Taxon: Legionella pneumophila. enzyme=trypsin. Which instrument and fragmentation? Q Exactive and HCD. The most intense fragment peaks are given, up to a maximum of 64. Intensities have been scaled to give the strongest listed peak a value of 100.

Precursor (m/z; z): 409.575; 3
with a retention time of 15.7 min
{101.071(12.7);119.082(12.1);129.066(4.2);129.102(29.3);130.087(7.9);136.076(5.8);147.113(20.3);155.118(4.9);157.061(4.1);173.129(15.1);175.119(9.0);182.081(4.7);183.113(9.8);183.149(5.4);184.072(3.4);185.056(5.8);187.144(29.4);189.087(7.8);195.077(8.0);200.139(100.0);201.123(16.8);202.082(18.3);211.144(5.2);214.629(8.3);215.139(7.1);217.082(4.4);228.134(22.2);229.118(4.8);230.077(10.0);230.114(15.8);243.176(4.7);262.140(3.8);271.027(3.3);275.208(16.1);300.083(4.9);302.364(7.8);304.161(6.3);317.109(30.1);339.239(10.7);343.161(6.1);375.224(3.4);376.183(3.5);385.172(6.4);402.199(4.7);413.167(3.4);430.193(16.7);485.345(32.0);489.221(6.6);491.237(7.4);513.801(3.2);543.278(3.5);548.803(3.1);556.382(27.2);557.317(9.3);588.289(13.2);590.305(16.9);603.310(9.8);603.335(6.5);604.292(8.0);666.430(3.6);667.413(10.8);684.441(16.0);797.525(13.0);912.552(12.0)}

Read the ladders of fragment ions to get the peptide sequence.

Precursor m/z 409.575 at 3+ works out to 1225.703 Da neutral mass.

In the y series, reading runs from the C-terminus and begins at water plus a proton (19.018):
y1 147.113: +128.095 = K
y2 275.208: +128.095 = K
y4 485.345: +210.137 = a gap that could be L/I + P
y5 556.382: +71.037 = A
y6 684.441: +128.059 = Q
y7 797.525: +113.084 = L/I
y8 912.552: +115.027 = D
Step from the final y ion to the whole peptide (MH+): 314.16 = a gap that could be K + W

b series from the N-terminal end, starting value H+ (1.007):
b2 201.123: +200.116 = a gap that could be L/I + S, or T + V
b4 430.193: +229.070 = a gap that could be D + N
b5 543.278: +113.085 = L/I

Between the cleavages of b 201.123 and y 912.552, by the precursor mass: 114.04 = N

Putting the steps together: [200.116 Da]NDLQA[210.137 Da]KK. This is not a full sequence. L stands for leucine or isoleucine, which have the same mass.

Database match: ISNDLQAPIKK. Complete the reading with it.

200.116 = IS (calculated 200.116)
210.137 = PI (calculated 210.137)
Its calculated mass is 1225.703 Da, and the precursor gives 1225.703.

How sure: very high, 99%
Explained peaks: 101.071 [Q immonium]; 129.102 [y1-H2O]; 130.087 [y1-NH3]; 147.113 [y1]; 173.129 [a2]; 183.113 [b2-H2O]; 201.123 [b2]; 243.176 [y4++]; 275.208 [y2]; 317.109 [internal-SND]; 339.239 [internal-PIK]; 343.161 [internal-NDL]; 402.199 [a4]; 413.167 [b4-NH3]; 430.193 [b4]; 485.345 [y4]; 513.801 [y9++]; 543.278 [b5]; 548.803 [y10-NH3++]; 556.382 [y5]; 557.317 [y10++]; 667.413 [y6-NH3]; 684.441 [y6]; 797.525 [y7]; 912.552 [y8]